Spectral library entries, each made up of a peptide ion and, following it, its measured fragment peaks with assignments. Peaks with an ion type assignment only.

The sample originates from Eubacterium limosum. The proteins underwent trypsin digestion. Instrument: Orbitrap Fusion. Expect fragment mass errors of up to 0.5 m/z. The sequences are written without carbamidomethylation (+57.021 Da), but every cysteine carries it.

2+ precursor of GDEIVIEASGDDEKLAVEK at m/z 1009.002
415.19 / 2146 = b4
486.43 / 2912 = a5
514.24 / 1937 = b5
627.32 / 2827 = b6
631.70 / 2032 = y12^2
756.48 / 1881 = b7
827.43 / 3017 = b8
913.99 / 2693 = y17-H2O^2
922.96 / 2954 = y17^2
1103.75 / 9999 = y10
1104.74 / 3420 = y10+i
1190.67 / 7548 = y11
1191.71 / 4350 = y11+i
1261.68 / 9691 = y12
1262.57 / 2976 = y12+i
1390.62 / 9804 = y13
1391.76 / 5668 = y13+i
1503.78 / 7441 = y14
1504.76 / 4004 = y14+i
1571.88 / 4309 = b15
1602.90 / 2141 = y15
1741.98 / 3061 = b17
P(correct): 0.99

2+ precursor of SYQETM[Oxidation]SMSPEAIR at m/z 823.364
508.17 / 1183 = b4
585.42 / 9999 = y5
586.44 / 1669 = y5+i
672.48 / 8153 = y6
673.36 / 1404 = y6+i
698.35 / 1611 = y12^2
738.34 / 2461 = b6-H2O
756.45 / 1420 = b6
803.56 / 1605 = y7
814.17 / 7763 = p-H2O^2
890.60 / 3708 = y8
956.44 / 1575 = b8-H2O
974.41 / 3960 = b8
1043.40 / 3691 = b9-H2O
1061.51 / 4226 = b9
1138.65 / 1728 = y10
1471.81 / 2481 = b13
1472.71 / 2768 = b13+i
P(correct): 0.99

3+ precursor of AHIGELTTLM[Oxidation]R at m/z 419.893
268.67 / 527 = y4^2
319.18 / 434 = y5^2
361.72 / 1084 = b7^2
412.30 / 371 = b8^2
413.85 / 9999 = p-H2O^3
435.23 / 454 = y3
536.19 / 702 = y4
537.21 / 239 = y4+i
P(correct): 0.99

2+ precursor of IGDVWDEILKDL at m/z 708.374
357.21 / 2692 = a4 or y3-H2O
375.27 / 3237 = y3
601.40 / 2154 = y5
642.94 / 9999 = b11^2 or y11-H2O^2
699.57 / 5858 = p-H2O^2
928.43 / 4803 = b8
1031.69 / 4286 = y8
1041.54 / 4687 = b9
1169.65 / 3188 = b10
1170.60 / 2631 = b10+i
P(correct): 0.99

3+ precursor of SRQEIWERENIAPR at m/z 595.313
227.13 / 2898 = b2-NH3
343.24 / 1411 = y3
428.34 / 5273 = y7^2
501.21 / 2756 = b4
534.21 / 2406 = b8-H2O^2
543.05 / 2983 = b8^2
570.21 / 2883 = y5
586.02 / 9999 = y9^2
589.51 / 3725 = p-H2O^3
614.38 / 1399 = b5
642.46 / 5883 = y10^2
664.99 / 2486 = b10^2
699.26 / 2276 = y6
707.02 / 3261 = y11^2
757.04 / 6049 = b12^2
771.08 / 5659 = y12^2
929.37 / 2512 = b7
P(correct): 0.99